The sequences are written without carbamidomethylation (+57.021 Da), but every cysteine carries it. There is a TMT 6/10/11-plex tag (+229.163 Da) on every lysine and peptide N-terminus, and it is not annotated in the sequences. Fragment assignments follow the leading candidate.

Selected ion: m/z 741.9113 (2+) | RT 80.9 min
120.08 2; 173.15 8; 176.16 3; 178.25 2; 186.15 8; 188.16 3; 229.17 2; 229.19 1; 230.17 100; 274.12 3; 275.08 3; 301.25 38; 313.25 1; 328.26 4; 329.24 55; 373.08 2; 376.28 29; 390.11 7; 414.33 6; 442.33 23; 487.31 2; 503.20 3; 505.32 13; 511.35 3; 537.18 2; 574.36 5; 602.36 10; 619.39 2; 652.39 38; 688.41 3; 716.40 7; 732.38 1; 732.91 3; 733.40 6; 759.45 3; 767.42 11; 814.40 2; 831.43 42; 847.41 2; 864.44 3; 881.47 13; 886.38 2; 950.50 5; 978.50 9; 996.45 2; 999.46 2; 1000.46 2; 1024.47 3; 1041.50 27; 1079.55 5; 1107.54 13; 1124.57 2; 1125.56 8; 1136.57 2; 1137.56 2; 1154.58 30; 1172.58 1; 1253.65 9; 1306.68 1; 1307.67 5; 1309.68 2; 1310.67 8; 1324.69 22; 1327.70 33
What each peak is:
* 376.28 = y1 +K
* 505.32 = y2 +E
* 652.39 = y3 +F
* 767.42 = y4 +D
* 881.47 = y5 +N
* 1041.50 = y6 +C
* 1154.58 = y7 +I
* 329.24 = b1 +V
* 442.33 = b2 +I
* 602.36 = b3 +C
* 716.40 = b4 +N
* 831.43 = b5 +D
* 978.50 = b6 +F
* 1107.54 = b7 +E
* 487.31 = y2-H2O
* 864.44 = y5-NH3
* 1024.47 = y6-NH3
* 1136.57 = y7-H2O
* 1137.56 = y7-NH3
* 814.40 = b5-NH3
* 301.25 = a1
* 414.33 = a2
* 574.36 = a3
* 688.41 = a4
* 950.50 = a6
* 1079.55 = a7
* 732.91 = precursor-H2O^2
* 733.40 = precursor-NH3^2
* 274.12 = internal IC
* 275.08 = internal CN
* 390.11 = internal CND
* 503.20 = internal ICND
* 537.18 = internal CNDF
* 120.08 = Imm-F
* 230.17 = tag ion
Possible sequences:
1. VICNDFEK | 0.99
Formula: C60[13C]8H109N13[15N]2O19S; Error: +8.5 ppm; Intensity explained: 78%; Protein: Xanthine dehydrogenase (Dhaf_3138, B8G0A0); Residues the ladder does not order: none

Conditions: Species sampled: Desulfitobacterium hafniense DCB-2. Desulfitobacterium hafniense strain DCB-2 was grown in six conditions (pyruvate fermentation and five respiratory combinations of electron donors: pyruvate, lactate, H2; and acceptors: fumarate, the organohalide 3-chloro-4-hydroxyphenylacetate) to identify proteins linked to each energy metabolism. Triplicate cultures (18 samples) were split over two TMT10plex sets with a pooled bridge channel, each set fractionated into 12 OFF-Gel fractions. Sample details: strain: DCB-2; material: cells; extract: OFF-Gel peptide fraction; fraction: 02. Proteins were proteolysed with trypsin. MS/MS on Orbitrap Fusion Lumos, fragmentation by HCD.